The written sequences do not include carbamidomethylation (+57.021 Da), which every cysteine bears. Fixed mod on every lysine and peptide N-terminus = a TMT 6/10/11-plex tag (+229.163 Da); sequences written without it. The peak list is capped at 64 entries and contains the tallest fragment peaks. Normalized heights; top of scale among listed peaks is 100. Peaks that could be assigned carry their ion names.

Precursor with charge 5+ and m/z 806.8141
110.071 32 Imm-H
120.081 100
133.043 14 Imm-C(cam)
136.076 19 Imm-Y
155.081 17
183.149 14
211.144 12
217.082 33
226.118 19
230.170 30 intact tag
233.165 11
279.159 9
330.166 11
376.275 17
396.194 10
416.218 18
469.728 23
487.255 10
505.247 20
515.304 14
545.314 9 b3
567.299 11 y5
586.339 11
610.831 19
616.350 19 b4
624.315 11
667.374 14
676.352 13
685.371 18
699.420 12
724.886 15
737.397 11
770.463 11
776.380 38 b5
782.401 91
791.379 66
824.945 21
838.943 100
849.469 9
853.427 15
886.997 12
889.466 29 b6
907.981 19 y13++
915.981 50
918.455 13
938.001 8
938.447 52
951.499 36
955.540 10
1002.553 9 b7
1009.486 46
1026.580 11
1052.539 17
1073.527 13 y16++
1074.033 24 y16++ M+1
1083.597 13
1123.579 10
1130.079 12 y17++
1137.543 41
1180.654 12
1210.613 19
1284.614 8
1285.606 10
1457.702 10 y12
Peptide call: SEVACLLASSDPLAQISEDKPYAELWMGTHPR, probability 0.90
Chemical formula: C172[13C]8H283N43[15N]2O55S2 | Calculated monoisotopic mass: 4029.0382 Da | Cleavages seen: 10 of 31 | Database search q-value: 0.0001 | Protein match: Mannose-6-phosphate isomerase (Mpi, Q924M7)

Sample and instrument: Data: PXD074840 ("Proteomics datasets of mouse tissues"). Species of origin: Mus musculus. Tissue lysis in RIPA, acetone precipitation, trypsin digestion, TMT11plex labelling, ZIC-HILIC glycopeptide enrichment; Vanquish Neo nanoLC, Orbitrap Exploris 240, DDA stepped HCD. Conditions of this sample: strain: C57BL/6N; sex: male and female mixed in TMT set. Proteolytic enzyme: trypsin. Instrument: Orbitrap Exploris 240 (fragmentation by HCD).